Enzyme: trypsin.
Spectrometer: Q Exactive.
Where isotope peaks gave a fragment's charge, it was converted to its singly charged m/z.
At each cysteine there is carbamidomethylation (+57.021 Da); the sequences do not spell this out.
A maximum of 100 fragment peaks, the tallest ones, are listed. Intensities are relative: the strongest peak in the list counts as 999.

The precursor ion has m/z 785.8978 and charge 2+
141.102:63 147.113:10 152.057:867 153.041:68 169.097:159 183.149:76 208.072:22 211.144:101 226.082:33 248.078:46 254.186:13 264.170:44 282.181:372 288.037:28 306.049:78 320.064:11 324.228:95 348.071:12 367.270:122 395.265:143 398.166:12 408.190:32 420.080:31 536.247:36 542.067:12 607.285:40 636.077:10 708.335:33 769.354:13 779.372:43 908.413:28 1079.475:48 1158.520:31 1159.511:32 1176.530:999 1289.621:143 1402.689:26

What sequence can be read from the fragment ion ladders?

A neutral mass of 1569.781 Da follows from the precursor at m/z 785.8978 with charge 2+.

y series from the C-terminal end, starting value H2O + H+ (19.018):
y1 147.113: +128.095 = K
y3 408.190: +261.077 = a gap that could be C(+57.02) + T, or M(+15.99) + N
y4 536.247: +128.057 = Q
y5 607.285: +71.038 = A
y6 708.335: +101.050 = T
y7 779.372: +71.037 = A
y8 908.413: +129.041 = E
y10 1079.475: +171.062 = a gap that could be G + N
y11 1176.530: +97.055 = P
y12 1289.621: +113.091 = L/I
y13 1402.689: +113.068 = L/I
Remaining mass between the last y ion and MH+: 168.10 = a gap that could be A + P

The b ions, taken from the N-terminus, build up from a proton (1.007):
b2 169.097: +168.090 = a gap that could be A + P
b3 282.181: +113.084 = L/I
b4 395.265: +113.084 = L/I

These singly charged ions give only part of the sequence: <168.090>LLP<171.062>EATAQ<261.077>K. Leu and Ile weigh the same, so both are written L.

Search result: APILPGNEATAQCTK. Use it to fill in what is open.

168.090 Da is AP, whose residues add up to 168.090.
171.062 Da is GN, whose residues add up to 171.064.
261.077 Da is C(cam)T, whose residues add up to 261.078.
Its calculated mass is 1569.782 Da, and the precursor gives 1569.781.

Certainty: 99%
Labelled peaks: 141.102 = a2; 147.113 = y1; 169.097 = b2; 183.149 = internal-PI-CO; 211.144 = internal-PI; 254.186 = a3; 264.170 = b3-H2O; 282.181 = b3; 324.228 = internal-PIL; 367.270 = a4; 395.265 = b4; 398.166 = internal-PGNE; 408.190 = y3; 536.247 = y4; 607.285 = y5; 708.335 = y6; 779.372 = y7; 908.413 = y8; 1079.475 = y10; 1158.520 = y11-H2O; 1159.511 = y11-NH3; 1176.530 = y11; 1289.621 = y12; 1402.689 = y13